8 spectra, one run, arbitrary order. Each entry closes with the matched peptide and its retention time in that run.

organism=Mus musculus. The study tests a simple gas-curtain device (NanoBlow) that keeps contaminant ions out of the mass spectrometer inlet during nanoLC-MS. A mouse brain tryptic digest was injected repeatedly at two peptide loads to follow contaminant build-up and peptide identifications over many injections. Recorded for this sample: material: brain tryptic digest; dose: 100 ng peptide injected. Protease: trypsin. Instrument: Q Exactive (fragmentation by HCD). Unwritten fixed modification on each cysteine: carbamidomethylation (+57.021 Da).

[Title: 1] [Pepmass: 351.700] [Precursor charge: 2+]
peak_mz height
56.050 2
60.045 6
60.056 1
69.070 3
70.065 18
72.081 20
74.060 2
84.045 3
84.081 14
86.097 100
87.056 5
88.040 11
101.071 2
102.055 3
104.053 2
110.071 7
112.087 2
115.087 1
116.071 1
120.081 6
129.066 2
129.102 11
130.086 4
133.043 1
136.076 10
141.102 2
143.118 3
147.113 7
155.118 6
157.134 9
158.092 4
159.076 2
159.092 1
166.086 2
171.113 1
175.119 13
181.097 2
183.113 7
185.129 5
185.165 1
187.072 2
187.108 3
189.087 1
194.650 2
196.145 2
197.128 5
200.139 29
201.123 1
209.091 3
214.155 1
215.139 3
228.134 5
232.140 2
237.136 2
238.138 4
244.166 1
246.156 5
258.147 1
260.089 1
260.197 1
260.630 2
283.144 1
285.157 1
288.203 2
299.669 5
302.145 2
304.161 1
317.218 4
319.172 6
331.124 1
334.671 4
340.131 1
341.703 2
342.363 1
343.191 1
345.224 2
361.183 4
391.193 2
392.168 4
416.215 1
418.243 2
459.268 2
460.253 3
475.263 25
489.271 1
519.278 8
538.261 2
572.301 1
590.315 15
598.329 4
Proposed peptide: NLGVSGR - 0.95
What each peak is: 60.045 (immonium S) | 72.081 (immonium V) | 86.097 (immonium L/I) | 87.056 (a1) | 112.087 (immonium R-17) | 143.118 (internal-LG-28) | 158.092 (y1-17) | 171.113 (internal-LG) | 175.119 (y1) | 187.108 (internal-VS) | 200.139 (a2) | 228.134 (b2) | 232.140 (y2) | 238.138 (y5^2) | 285.157 (b3) | 302.145 (y3-17) | 319.172 (y3) | 418.243 (y4) | 475.263 (y5)
tR = 17.2 min

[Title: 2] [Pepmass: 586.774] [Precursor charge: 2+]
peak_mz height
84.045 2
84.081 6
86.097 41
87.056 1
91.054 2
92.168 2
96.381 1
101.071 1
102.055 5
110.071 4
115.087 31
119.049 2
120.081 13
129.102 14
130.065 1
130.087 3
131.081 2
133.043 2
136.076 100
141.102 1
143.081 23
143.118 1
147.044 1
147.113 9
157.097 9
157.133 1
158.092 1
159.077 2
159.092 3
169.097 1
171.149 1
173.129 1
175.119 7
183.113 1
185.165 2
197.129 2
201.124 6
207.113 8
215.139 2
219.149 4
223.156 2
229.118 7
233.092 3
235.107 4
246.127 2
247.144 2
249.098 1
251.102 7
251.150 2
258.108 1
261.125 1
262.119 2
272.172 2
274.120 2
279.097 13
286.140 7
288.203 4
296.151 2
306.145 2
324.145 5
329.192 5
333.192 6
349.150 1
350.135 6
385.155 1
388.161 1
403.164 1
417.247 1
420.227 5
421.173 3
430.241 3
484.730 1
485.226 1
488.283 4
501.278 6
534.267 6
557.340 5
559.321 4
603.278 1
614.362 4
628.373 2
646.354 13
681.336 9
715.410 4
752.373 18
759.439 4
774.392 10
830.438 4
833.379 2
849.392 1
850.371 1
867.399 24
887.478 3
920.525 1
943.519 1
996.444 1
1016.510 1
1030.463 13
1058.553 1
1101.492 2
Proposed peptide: AAYDAFNSWK - 0.99
What each peak is: 84.081 (immonium K-17) | 87.056 (immonium N) | 115.087 (a2) | 120.081 (immonium F) | 129.102 (y1-18) | 130.087 (y1-17) | 136.076 (immonium Y) | 143.081 (b2) | 147.113 (y1) | 159.092 (immonium W) | 207.113 (internal-AY-28) | 235.107 (internal-AY) | 251.102 (internal-YD-28) | 262.119 (internal-FN) | 274.120 (internal-SW) | 279.097 (internal-YD) | 306.145 (b3) | 333.192 (y2) | 349.150 (internal-FNS) | 350.135 (internal-AYD) | 388.161 (internal-NSW) | 403.164 (b4-18) | 420.227 (y3) | 421.173 (b4) | 534.267 (y4) | 681.336 (y5) | 752.373 (y6) | 849.392 (y7-18) | 850.371 (y7-17) | 867.399 (y7) | 1030.463 (y8) | 1101.492 (y9)
Apparently also in the isolation window: VFDKDGNGYISAAELR, charge 3, m/z 585.63; its peaks: 175.119 (y1) | 247.144 (b2) | 288.203 (y2) | 417.247 (y3) | 488.283 (y4) | 559.321 (y5) | 646.354 (y6) | 759.439 (y7) | 833.379 (b8) | 996.444 (b9)
tR = 55.2 min

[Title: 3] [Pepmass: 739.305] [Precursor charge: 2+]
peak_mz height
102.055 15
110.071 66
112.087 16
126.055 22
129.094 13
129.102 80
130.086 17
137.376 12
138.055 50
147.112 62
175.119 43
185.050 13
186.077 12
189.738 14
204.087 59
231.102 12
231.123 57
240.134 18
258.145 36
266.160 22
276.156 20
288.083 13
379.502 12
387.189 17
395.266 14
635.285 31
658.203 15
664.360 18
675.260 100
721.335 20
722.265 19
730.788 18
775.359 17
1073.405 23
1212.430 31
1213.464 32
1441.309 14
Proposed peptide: KHNMCGDTEEEK - 0.99
What each peak is: 102.055 (immonium E) | 110.071 (immonium H) | 129.102 (y1-18) | 130.086 (y1-17) | 147.112 (y1) | 258.145 (y2-18) | 266.160 (b2) | 276.156 (y2) | 387.189 (y3-18) | 635.285 (y5) | 675.260 (y11^2) | 730.788 (precursor-17^2) | 1073.405 (b9) | 1212.430 (y10)
tR = 10.3 min

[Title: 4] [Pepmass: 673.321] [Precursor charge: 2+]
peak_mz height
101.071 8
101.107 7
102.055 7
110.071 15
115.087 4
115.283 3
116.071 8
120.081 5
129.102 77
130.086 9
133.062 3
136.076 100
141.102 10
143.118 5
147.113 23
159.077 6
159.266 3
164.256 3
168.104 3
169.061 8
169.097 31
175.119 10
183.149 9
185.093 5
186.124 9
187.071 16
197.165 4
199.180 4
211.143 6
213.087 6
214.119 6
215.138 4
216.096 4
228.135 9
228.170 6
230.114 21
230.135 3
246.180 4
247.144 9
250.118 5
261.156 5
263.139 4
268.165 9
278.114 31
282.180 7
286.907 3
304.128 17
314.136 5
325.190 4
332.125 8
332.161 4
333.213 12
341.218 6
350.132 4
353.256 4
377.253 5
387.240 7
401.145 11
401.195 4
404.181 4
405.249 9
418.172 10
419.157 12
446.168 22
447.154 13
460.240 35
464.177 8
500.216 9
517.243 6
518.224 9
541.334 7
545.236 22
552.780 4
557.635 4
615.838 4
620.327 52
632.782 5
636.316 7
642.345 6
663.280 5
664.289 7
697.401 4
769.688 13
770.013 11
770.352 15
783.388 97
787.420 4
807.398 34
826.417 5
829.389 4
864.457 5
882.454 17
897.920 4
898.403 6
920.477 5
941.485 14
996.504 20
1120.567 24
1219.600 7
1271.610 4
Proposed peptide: EGYNVYGTESVK - 0.99
What each peak is: 101.107 (immonium K) | 102.055 (a1) | 129.102 (y1-18) | 130.086 (y1-17) | 136.076 (immonium Y) | 147.113 (y1) | 159.077 (a2) | 169.061 (b2-18) | 187.071 (b2) | 228.170 (y2-18) | 246.180 (y2) | 332.125 (b3-18) | 333.213 (y3) | 350.132 (b3) | 446.168 (b4-18) | 447.154 (b4-17) | 464.177 (b4) | 545.236 (b5-18) | 620.327 (y6) | 783.388 (y7) | 864.457 (y8-18) | 882.454 (y8) | 996.504 (y9)
tR = 38.9 min

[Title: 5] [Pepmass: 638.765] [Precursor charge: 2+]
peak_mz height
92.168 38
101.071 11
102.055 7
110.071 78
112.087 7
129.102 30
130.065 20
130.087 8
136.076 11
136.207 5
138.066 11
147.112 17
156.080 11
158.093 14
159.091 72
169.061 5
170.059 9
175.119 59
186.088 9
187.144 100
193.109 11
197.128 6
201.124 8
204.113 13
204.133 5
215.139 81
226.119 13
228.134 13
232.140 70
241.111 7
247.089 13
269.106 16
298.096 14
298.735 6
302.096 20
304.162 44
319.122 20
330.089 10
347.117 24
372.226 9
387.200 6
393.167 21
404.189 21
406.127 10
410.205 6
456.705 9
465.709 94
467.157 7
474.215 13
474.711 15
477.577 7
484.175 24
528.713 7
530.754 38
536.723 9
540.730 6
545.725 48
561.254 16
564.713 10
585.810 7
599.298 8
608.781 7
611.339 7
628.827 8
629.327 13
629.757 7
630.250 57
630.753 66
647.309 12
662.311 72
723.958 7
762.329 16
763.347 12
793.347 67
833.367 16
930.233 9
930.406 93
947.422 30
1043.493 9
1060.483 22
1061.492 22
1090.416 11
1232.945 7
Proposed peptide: WCHMTQEER - 0.99
What each peak is: 101.071 (immonium Q) | 102.055 (immonium E) | 110.071 (immonium H) | 112.087 (immonium R-17) | 158.093 (y1-17) | 159.091 (immonium W) | 175.119 (y1) | 241.111 (internal-HM-28) | 269.106 (internal-HM) | 298.096 (internal-CH) | 304.162 (y2) | 319.122 (a2) | 347.117 (b2) | 456.705 (y7-18^2) | 465.709 (y7^2) | 484.175 (b3) | 536.723 (y8-18^2) | 545.725 (y8^2) | 629.757 (precursor-18^2) | 630.250 (precursor-17^2) | 630.753 (precursor-17^2 iso1) | 662.311 (y5) | 793.347 (y6) | 930.406 (y7)
Apparently also in the isolation window: TIINADKDGDGR, charge 2, m/z 637.82; its peaks: 215.139 (b2) | 232.140 (y2) | 404.189 (y4) | 647.309 (y6) | 947.422 (y9) | 1043.493 (b10)
tR = 20.1 min

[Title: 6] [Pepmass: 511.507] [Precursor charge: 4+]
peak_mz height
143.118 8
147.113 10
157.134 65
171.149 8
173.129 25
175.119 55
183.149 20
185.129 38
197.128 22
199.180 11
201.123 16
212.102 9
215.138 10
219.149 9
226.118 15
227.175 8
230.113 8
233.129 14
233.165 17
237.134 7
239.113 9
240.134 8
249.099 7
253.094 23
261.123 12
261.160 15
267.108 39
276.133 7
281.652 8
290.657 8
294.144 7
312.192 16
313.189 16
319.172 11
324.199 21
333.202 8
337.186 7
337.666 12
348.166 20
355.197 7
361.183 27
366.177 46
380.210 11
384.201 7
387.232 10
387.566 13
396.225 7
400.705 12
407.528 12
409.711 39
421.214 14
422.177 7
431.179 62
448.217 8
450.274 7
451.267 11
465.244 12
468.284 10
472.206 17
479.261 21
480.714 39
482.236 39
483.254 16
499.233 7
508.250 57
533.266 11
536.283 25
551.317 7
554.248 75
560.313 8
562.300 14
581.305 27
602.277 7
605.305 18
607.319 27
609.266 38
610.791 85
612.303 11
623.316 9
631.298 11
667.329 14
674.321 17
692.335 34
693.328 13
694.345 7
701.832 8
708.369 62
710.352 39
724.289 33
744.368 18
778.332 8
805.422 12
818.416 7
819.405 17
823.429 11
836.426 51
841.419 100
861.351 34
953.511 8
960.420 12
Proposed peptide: HEVIGSSLLFVHDHCHR - 0.99
What each peak is: 175.119 (y1) | 239.113 (a2) | 240.134 (b4^2) | 249.099 (b2-18) | 267.108 (b2) | 348.166 (b3-18) | 366.177 (b3) | 384.201 (internal-FVH) | 407.528 (y9^3) | 422.177 (y6-18^2) | 431.179 (y6^2) | 451.267 (a4) | 472.206 (y3) | 479.261 (b4) | 480.714 (y7^2) | 499.233 (internal-FVHD) | 536.283 (b5) | 554.248 (y8^2) | 602.277 (y9-17^2) | 605.305 (b6-18) | 609.266 (y4) | 610.791 (y9^2) | 623.316 (b6) | 667.329 (y10^2) | 692.335 (b7-18) | 710.352 (b7) | 724.289 (y5) | 805.422 (b8-18) | 823.429 (b8) | 861.351 (y6) | 960.420 (y7)
tR = 46.8 min

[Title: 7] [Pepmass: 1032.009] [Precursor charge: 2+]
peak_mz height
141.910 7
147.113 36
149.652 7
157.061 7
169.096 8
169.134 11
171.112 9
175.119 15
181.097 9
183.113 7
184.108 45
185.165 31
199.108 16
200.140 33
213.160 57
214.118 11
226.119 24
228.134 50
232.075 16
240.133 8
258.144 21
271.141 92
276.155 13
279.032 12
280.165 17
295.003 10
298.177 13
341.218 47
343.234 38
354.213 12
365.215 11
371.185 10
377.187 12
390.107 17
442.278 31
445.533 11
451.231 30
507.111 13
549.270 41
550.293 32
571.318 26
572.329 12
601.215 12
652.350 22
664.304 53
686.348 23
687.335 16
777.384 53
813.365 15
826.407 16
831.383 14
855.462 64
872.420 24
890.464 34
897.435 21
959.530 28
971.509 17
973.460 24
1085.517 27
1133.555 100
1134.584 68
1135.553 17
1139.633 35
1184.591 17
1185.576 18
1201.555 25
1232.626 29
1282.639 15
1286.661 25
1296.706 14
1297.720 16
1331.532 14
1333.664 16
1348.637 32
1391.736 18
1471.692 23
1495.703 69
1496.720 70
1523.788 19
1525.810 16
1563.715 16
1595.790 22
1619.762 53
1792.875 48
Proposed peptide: VLACGGDGTVGWILDCIEK - 0.99
What each peak is: 147.113 (y1) | 185.165 (a2) | 213.160 (b2) | 258.144 (y2-18) | 276.155 (y2) | 390.107 (internal-CGGD) | 549.270 (y4) | 664.304 (y5) | 687.335 (y12-17^2) | 777.384 (y6) | 813.365 (b9-18) | 831.383 (b9) | 890.464 (y7) | 973.460 (y18-18^2) | 1133.555 (y9) | 1232.626 (y10) | 1333.664 (y11) | 1496.720 (b15-18) | 1619.762 (y15)
tR = 101.2 min

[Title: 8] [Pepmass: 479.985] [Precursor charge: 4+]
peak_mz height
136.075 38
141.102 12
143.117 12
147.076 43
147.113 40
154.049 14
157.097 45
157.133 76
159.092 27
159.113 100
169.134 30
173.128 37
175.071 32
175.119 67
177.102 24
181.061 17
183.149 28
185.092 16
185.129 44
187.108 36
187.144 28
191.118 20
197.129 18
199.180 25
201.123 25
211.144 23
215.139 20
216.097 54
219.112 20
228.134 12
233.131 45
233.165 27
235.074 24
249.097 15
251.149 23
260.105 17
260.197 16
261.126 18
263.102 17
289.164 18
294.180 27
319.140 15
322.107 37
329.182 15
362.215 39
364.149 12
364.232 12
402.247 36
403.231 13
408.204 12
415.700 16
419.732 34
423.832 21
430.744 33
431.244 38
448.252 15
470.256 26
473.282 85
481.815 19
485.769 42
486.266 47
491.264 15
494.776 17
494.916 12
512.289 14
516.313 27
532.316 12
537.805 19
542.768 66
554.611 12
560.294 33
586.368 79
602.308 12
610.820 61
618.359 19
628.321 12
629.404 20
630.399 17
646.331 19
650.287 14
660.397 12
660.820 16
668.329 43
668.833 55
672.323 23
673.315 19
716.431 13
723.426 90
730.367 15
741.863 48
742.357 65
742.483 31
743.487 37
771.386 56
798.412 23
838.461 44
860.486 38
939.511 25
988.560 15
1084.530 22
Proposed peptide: SSM[Oxidation]LFDTMQHHLALNR - 0.99
What each peak is: 147.076 (a2) | 175.071 (b2) | 175.119 (y1) | 289.164 (y2) | 322.107 (b3) | 362.215 (y6^2) | 364.149 (internal-FDT) | 402.247 (y3) | 430.744 (y7^2) | 473.282 (y4) | 486.266 (y8-17^2) | 494.776 (y8^2) | 494.916 (y12^3) | 560.294 (y9^2) | 586.368 (y5) | 602.308 (y10-17^2) | 610.820 (y10^2) | 668.329 (y11^2) | 668.833 (y11^2 iso1) | 723.426 (y6) | 741.863 (y12^2) | 798.412 (y13^2) | 860.486 (y7)
Apparently also in the isolation window: SQLLILDR, charge 2, m/z 479.29; its peaks: 216.097 (b2) | 329.182 (b3) | 403.231 (y3) | 516.313 (y4) | 742.483 (y6)
tR = 60.3 min